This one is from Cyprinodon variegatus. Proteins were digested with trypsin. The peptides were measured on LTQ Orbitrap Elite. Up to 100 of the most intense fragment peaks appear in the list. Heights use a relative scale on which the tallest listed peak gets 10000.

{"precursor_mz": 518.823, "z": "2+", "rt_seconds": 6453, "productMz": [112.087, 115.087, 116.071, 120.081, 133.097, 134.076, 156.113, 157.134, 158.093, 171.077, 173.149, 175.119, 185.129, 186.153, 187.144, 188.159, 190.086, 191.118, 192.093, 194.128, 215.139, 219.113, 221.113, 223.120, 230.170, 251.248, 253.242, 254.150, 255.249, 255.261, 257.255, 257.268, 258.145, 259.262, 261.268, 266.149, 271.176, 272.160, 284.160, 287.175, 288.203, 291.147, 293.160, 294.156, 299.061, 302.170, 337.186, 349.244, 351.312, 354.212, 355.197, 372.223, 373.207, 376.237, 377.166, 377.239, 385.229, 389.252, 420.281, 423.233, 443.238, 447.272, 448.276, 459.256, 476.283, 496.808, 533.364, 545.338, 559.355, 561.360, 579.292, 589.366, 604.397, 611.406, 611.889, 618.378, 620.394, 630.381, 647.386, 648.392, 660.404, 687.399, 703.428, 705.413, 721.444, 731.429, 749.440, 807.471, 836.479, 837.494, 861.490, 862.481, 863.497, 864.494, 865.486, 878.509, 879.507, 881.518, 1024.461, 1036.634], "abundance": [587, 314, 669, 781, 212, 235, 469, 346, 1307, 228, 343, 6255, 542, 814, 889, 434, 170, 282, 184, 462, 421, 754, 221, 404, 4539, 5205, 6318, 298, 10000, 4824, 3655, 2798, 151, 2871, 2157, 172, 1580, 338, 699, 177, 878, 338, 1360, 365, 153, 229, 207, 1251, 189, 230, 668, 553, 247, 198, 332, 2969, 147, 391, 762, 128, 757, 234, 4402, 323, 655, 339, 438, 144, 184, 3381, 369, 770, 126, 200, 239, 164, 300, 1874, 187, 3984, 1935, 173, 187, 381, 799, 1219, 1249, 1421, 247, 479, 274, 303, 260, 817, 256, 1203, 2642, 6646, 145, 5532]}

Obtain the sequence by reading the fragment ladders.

The precursor at m/z 518.823, charge 2+, has a neutral mass of 1035.631 Da.

y ladder as read from the C-terminus, with water plus a proton (19.018) as the base:
y1 175.119: +156.101 = R
y2 288.203: +113.084 = L/I
y3 389.252: +101.049 = T
y4 476.283: +87.031 = S
y5 589.366: +113.083 = L/I
y6 660.404: +71.038 = A
How far from the last y ion to MH+? 376.23 = F with the terminal +229.16

b-ion ladder, read starting at the N-terminus, from a single proton (1.007):
b1 377.239: +376.232 = F with the terminal +229.16
b2 448.276: +71.037 = A
b3 561.360: +113.084 = L/I
b4 648.392: +87.032 = S
b5 749.440: +101.048 = T
Beyond the last b ion, up to the whole peptide (MH+, less water): 269.19 = tentatively L/I + R, order unknown

The sequence assigned to this spectrum is [TMT6plex]-FALSTLR, and its computed mass is 1035.628 Da. These steps cannot tell L from I.

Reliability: almost certain
Interpreted peaks:
  112.087 immonium R-NH3
  120.081 immonium F
  158.093 y1-NH3
  175.119 y1
  230.170 tag ion
  254.150 int ALS-H2O
  271.176 y2-NH3
  272.160 int ALS
  284.160 int LST-H2O
  288.203 y2
  302.170 int LST
  349.244 a1
  372.223 y3-NH3
  373.207 int ALST
  377.239 b1
  389.252 y3
  420.281 a2
  448.276 b2
  459.256 y4-NH3
  476.283 y4
  533.364 a3
  561.360 b3
  589.366 y5
  620.394 a4
  630.381 b4-H2O
  648.392 b4
  660.404 y6
  721.444 a5
  731.429 b5-H2O
  749.440 b5
  1036.634 prec